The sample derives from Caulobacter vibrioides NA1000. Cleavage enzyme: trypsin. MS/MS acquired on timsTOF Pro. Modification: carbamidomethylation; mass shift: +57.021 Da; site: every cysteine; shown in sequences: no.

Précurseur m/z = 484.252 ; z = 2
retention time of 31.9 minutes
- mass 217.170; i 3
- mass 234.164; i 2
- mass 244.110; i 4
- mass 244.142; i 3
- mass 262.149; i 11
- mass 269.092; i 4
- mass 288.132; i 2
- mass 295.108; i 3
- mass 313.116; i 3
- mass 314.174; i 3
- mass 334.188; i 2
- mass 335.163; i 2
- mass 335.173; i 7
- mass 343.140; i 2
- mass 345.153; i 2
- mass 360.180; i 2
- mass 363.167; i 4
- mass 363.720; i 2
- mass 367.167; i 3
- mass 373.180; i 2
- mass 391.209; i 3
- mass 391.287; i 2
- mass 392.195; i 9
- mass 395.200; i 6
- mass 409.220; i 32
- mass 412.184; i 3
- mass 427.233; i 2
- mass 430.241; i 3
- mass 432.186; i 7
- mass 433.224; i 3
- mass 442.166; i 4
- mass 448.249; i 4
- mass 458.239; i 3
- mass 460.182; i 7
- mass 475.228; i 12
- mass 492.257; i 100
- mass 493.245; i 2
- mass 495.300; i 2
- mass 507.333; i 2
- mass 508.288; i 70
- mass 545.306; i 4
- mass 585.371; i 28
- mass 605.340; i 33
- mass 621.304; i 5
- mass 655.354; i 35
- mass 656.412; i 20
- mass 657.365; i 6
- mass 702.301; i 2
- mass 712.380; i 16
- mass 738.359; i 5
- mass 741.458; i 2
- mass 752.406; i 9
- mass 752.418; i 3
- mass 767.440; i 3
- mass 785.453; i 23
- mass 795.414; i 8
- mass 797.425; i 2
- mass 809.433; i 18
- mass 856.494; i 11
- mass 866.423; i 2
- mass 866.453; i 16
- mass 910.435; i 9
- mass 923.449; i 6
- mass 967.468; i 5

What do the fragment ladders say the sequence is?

Neutral mass 966.489 Da (precursor m/z 484.252, 2+).

y series, C-terminal end first, starting from the mass of water plus a proton (19.018):
y(n) 395.200: +376.182 = residues not identified by this step
y(n) 492.257: +97.057 = P
y(n) 605.340: +113.083 = L/I
y(n) 752.406: +147.066 = F
y(n) 809.433: +57.027 = G
y(n) 866.453: +57.020 = G
Mass difference, last y ion to MH+: 101.04 = T

Result: TGGFLP[376.182 Da], incomplete where a mass is shown. Mass does not tell L from I, so L stands for either.

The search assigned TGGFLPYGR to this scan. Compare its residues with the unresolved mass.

376.182 = YGR (calculated 376.186)
Total: 966.492 Da calculated, 966.489 Da from the precursor.

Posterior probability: 99%
What each peak is: [(395.20, "y(3)"), (492.26, "y(4)"), (605.34, "y(5)"), (752.41, "y(6)"), (809.43, "y(7)"), (866.45, "y(8)"), (363.17, "b(4)"), (475.23, "y(4)-NH3"), (345.15, "b(4)-H2O"), (458.24, "b(5)-H2O"), (335.17, "a(4)")]